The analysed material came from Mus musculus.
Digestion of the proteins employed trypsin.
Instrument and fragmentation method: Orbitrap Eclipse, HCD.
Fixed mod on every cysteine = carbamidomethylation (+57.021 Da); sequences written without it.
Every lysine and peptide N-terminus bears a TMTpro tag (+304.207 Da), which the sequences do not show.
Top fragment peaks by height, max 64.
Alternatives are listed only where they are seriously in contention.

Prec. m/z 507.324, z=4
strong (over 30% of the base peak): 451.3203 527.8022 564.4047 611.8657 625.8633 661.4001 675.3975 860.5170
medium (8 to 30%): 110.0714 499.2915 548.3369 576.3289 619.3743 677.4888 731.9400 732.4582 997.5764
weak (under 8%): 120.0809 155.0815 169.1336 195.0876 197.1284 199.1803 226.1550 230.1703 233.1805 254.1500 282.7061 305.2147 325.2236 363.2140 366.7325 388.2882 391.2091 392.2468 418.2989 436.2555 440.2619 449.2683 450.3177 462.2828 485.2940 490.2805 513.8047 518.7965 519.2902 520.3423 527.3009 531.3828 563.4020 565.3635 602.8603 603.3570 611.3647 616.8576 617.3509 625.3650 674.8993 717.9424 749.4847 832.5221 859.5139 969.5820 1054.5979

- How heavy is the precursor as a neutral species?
  (m/z − 1.00728) × 4 = 2025.267 Da.

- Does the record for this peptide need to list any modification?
  No, none to report.

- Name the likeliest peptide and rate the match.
  SGVALQHGPVVLLK
Conf.: 99%
Not ruled out: nothing close

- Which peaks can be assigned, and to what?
  110.0714 [Imm-H], 155.0815 [int(GP)], 169.1336 [int(PV-CO)], 195.0876 [int(HG)], 197.1284 [int(PV)], 254.1500 [int(GPV)], 282.7061 [y2²⁺], 305.2147 [whole tag], 391.2091 [int(HGPV)], 392.2468 [b1], 449.2683 [b2], 451.3203 [y1], 499.2915 [b7²⁺], 518.7965 [b8-H2O²⁺], 519.2902 [b8-NH3²⁺], 520.3423 [a3], 527.8022 [b8²⁺], 548.3369 [b3], 564.4047 [y2], 576.3289 [b9²⁺], 616.8576 [b10-H2O²⁺], 617.3509 [b10-NH3²⁺], 619.3743 [b4], 625.8633 [b10²⁺], 675.3975 [b11²⁺], 677.4888 [y3], 731.9400 [b12²⁺], 732.4582 [b5], 832.5221 [a6], 860.5170 [b6], 969.5820 [a7], 997.5764 [b7], 1054.5979 [b8]

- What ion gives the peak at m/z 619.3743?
  The ion b4 gives the peak at m/z 619.3743; it corresponds to the first 4 residues (SGVA), charge 1+.

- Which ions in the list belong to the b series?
  b1, b2, b3, b4, b5, b6, b7, b8, b9, b10, b11 and b12.

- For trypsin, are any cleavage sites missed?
  It has none.